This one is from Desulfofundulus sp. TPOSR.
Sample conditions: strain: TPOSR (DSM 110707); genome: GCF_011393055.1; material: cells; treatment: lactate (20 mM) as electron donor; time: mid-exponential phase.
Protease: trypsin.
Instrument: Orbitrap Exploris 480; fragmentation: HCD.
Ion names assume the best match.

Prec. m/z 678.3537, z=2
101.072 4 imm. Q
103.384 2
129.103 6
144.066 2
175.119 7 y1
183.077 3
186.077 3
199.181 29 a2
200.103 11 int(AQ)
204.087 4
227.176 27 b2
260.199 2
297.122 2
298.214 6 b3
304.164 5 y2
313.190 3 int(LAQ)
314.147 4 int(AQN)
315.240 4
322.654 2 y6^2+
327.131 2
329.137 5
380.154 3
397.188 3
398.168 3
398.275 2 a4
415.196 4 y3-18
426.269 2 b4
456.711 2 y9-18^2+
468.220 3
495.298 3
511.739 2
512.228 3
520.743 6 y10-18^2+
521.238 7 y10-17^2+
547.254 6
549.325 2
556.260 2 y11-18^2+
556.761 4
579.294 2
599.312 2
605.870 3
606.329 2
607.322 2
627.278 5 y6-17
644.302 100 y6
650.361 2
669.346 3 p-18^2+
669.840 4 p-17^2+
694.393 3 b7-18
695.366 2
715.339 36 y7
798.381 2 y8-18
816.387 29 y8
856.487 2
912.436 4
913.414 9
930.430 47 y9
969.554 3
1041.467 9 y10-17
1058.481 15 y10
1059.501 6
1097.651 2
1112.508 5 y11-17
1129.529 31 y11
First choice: LLAQNTAPGGEER (0.99)
Theoretical neutral mass: 1354.6841 Da | Precursor mass error: +6.5 ppm | Bond coverage: 8 of 12 | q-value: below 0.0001 | Precursor neutral mass: 1354.693 Da